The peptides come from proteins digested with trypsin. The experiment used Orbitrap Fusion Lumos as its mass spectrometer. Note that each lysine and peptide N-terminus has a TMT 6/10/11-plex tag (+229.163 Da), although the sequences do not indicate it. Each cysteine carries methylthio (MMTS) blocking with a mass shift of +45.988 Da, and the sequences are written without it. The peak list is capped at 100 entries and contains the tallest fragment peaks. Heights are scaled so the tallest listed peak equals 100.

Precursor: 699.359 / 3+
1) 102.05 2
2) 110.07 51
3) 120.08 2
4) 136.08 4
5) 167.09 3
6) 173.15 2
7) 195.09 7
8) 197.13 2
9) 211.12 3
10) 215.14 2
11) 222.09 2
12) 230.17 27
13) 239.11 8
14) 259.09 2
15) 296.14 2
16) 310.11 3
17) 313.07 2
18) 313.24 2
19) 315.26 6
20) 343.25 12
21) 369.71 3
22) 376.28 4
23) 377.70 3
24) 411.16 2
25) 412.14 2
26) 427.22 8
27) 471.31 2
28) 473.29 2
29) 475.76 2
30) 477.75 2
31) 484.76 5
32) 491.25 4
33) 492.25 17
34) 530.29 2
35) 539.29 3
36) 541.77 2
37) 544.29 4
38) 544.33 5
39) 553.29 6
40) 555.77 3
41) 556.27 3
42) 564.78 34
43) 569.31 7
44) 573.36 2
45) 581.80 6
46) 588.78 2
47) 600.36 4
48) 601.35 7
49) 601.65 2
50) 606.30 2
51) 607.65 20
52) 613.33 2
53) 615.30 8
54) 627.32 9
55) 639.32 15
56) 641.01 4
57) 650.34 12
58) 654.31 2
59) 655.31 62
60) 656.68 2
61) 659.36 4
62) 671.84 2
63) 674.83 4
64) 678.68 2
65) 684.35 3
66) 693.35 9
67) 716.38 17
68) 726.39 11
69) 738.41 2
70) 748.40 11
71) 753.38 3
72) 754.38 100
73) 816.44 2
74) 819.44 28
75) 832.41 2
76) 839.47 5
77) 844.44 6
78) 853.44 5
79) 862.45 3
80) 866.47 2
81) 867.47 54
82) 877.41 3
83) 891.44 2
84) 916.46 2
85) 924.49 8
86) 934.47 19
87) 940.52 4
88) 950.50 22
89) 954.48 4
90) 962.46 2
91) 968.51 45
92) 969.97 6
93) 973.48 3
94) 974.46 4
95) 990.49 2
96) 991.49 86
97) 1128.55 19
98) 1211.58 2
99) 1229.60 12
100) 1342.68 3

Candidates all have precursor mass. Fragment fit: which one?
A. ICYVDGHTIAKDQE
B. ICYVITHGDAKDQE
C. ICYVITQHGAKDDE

B, which is ICYVITHGDAKDQE. A count of matched b and y ions gives 11 for A, 21 for B and 13 for C.

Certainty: 99%
Annotated peaks:
m/z 102.05: imm. E
m/z 110.07: imm. H
m/z 136.08: imm. Y
m/z 167.09: internal-HG-CO
m/z 195.09: internal-HG
m/z 197.13: internal-IT-H2O
m/z 211.12: internal-TH-CO
m/z 215.14: internal-IT
m/z 230.17: cleaved tag
m/z 239.11: internal-TH
m/z 259.09: y2-NH3
m/z 296.14: internal-THG
m/z 310.11: internal-HGD
m/z 313.07: internal-CY
m/z 315.26: a1
m/z 343.25: b1
m/z 411.16: internal-THGD
m/z 412.14: internal-CYV
m/z 473.29: internal-KD
m/z 492.25: b2
m/z 544.29: b7-H2O²⁺
m/z 544.33: internal-DAK
m/z 553.29: b7²⁺
m/z 555.77: y8-H2O²⁺
m/z 556.27: y8-NH3²⁺
m/z 564.78: y8²⁺
m/z 581.80: b8²⁺
m/z 601.35: internal-KDQ
m/z 606.30: y9-H2O²⁺
m/z 615.30: y9²⁺
m/z 627.32: a3
m/z 639.32: b9²⁺
m/z 655.31: b3
m/z 659.36: internal-DAKD
m/z 671.84: y10²⁺
m/z 674.83: b10²⁺
m/z 693.35: precursor-H2O³⁺
m/z 726.39: a4
m/z 748.40: y4
m/z 754.38: b4
m/z 819.44: y5
m/z 839.47: a5
m/z 867.47: b5
m/z 877.41: y13²⁺
m/z 916.46: y6-H2O
m/z 934.47: y6
m/z 940.52: a6
m/z 950.50: b6-H2O
m/z 968.51: b6
m/z 973.48: y7-H2O
m/z 974.46: y7-NH3
m/z 991.49: y7
m/z 1128.55: y8
m/z 1211.58: y9-H2O
m/z 1229.60: y9
m/z 1342.68: y10